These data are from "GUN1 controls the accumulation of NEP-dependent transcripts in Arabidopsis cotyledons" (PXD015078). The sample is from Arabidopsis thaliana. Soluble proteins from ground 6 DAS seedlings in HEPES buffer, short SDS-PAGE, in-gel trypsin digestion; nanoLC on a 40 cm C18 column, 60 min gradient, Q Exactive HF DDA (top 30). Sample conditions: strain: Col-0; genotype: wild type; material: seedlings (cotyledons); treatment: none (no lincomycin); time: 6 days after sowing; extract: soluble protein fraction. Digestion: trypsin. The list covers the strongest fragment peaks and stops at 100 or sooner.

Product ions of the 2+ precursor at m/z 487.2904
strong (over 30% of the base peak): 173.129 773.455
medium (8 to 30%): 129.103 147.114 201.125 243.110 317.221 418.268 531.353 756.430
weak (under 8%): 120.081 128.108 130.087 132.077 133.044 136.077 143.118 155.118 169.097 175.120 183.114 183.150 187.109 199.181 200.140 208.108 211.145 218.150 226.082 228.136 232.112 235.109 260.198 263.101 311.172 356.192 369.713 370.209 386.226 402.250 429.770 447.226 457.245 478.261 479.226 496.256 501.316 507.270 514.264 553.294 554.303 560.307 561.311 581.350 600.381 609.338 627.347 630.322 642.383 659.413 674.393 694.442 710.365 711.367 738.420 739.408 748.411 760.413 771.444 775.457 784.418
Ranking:
  SINQITGLK, probability 99%
Elemental formula: C42H76N12O14
Monoisotopic mass: 972.5604 Da
Bond coverage: 7 of 8
Measured neutral mass: 972.566 Da
Order not fixed by the main ion series: S1-I2
Fragment matches: 129.103 [y1-H2O], 130.087 [y1-NH3], 147.114 [y1], 173.129 [a2], 183.114 [b2-H2O], 200.140 [internal-IN-CO], 201.125 [b2], 228.136 [internal-IN], 243.110 [internal-NQ], 260.198 [y2], 317.221 [y3], 356.192 [internal-INQ], 418.268 [y4], 457.245 [internal-NQIT], 531.353 [y5], 642.383 [y6-NH3], 659.413 [y6], 756.430 [y7-NH3], 773.455 [y7]